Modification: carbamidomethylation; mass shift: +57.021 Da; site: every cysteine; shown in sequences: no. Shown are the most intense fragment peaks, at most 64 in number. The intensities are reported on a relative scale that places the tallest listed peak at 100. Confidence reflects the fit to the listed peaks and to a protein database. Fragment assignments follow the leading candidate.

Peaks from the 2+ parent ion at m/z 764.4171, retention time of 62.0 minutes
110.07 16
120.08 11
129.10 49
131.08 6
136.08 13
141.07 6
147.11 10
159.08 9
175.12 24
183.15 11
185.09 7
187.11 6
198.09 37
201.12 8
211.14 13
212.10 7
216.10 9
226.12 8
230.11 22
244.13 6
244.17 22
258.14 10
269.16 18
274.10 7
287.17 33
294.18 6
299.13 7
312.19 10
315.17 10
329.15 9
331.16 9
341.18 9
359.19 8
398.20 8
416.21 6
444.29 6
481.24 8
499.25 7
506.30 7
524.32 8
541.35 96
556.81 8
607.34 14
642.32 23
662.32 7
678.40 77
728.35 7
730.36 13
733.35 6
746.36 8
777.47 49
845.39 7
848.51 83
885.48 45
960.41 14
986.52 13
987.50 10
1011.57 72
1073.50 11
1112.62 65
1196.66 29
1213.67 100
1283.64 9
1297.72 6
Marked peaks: 175.12 y1 +R, 444.29 y4 +GIV, 541.35 y5 +P, 678.40 y6 +H, 777.47 y7 +V, 848.51 y8 +A, 1011.57 y9 +Y, 1112.62 y10 +T, 556.81 y10^2+, 1213.67 y11 +T, 607.34 y11^2+, 159.08 b2 +GT, 216.10 b3 +G, 315.17 b4 +V, 416.21 b5 +T, 524.32 y5-NH3, 141.07 b2-H2O, 198.09 b3-H2O, 398.20 b5-H2O, 499.25 b6-H2O, 662.32 b7-H2O, 733.35 b8-H2O, 131.08 a2, 287.17 a4, 201.12 internal VT, 258.14 internal TGV, 359.19 internal TGVT, 110.07 imm. H, 136.08 imm. Y
Peptide candidates:
  GTGVTTYAVHPGIVR 99%
Elemental formula: C68H110N20O20; Monoisotopic mass: 1526.8205 Da; Error: -0.6 ppm; Organism: Bos taurus; Precursor neutral mass: 1526.820 Da; Residues whose order the peaks leave open: G1-T2, G12-V14

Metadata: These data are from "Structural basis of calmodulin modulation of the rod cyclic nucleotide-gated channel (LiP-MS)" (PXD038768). In terms of species, the sample is from Bos taurus. Limited proteolysis coupled to mass spectrometry (LiP-MS) was used to map structural changes in the rod cyclic nucleotide-gated channel when it binds calmodulin, directly in native bovine rod outer segment membranes. Membrane suspensions were incubated with increasing amounts of calmodulin (0-3 ug) and briefly digested with proteinase K (LiP), or mock-treated with water as trypsin-only controls, in quadruplicates. The protein sample was treated with trypsin for digestion. Note that the data were acquired on Orbitrap Exploris 480 with HCD fragmentation.